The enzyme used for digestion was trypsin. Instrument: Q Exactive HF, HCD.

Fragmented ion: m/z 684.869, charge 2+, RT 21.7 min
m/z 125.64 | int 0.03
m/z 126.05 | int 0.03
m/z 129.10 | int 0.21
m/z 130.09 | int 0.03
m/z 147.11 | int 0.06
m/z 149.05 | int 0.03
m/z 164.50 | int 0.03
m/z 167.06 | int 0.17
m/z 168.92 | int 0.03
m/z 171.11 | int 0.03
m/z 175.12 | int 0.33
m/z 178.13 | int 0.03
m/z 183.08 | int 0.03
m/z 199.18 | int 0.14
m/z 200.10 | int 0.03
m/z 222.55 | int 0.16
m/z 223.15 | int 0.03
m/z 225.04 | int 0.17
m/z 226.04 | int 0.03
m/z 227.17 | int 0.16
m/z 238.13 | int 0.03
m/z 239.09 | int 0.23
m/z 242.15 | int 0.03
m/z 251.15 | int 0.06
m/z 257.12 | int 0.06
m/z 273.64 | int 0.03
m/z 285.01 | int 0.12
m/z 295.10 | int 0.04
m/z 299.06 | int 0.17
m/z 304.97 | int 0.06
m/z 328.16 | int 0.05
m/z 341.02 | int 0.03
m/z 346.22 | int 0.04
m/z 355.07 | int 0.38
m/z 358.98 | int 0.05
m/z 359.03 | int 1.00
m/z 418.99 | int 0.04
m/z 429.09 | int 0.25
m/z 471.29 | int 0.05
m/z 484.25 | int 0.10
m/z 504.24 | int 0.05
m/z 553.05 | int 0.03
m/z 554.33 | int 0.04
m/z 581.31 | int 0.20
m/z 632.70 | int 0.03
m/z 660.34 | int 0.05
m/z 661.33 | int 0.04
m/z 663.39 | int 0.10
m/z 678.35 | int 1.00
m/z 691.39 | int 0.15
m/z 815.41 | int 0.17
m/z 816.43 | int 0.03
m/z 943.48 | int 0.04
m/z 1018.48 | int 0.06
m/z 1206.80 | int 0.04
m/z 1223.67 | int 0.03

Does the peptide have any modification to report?
No.

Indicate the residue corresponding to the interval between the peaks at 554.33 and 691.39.
Gap: 137.06 | Match: histidine (H) | Residue mass: 137.06

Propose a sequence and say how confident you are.
LLAQQHPPPPDR (very high, 99%)

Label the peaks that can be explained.
175.12 -> y1, 484.25 -> y4, 581.31 -> y5, 678.35 -> y6, 815.41 -> y7, 943.48 -> y8, 227.17 -> b2, 554.33 -> b5, 691.39 -> b6, 660.34 -> y6-H2O, 661.33 -> y6-NH3, 199.18 -> a2, 663.39 -> a6, 328.16 -> internal AQQ, 504.24 -> internal PPPPD

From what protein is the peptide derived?
Protein PRRC2C (Prrc2c, Q3TLH4), residues 413 to 424.